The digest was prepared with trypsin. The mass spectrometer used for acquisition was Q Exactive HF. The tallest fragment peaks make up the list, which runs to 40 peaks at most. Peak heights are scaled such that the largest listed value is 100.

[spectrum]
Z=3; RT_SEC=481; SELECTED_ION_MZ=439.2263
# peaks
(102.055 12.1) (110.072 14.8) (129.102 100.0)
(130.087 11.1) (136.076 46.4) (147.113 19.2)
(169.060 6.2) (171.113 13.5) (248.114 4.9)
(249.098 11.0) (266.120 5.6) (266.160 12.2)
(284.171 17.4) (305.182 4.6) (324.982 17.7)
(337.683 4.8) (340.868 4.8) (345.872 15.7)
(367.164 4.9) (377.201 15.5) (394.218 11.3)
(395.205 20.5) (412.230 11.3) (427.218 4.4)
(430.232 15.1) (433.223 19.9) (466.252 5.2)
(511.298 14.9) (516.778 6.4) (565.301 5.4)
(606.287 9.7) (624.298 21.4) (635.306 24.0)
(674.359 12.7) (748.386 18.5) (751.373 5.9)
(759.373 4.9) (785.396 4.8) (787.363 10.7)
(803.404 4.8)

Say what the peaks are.
mz,ion
147.11,y1 +K
284.17,y2 +H
412.23,y3 +Q
511.30,y4 +V
674.36,y5 +Y
337.68,y5^2
803.40,y6 +E
466.25,y7^2 +K
516.78,y8^2 +T
565.30,y9^2 +P
377.20,y9^3
129.10,y1-H2O
130.09,y1-NH3
266.16,y2-H2O
394.22,y3-H2O
395.21,y3-NH3
785.40,y6-H2O
169.06,b2-H2O
367.16,b4-H2O
624.30,b6-H2O
787.36,b7-H2O
102.06,a1
433.22,prec-H2O^3
110.07,immonium H
136.08,immonium Y

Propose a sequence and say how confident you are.
EGPTKEYVQHK
Estimated confidence: 99%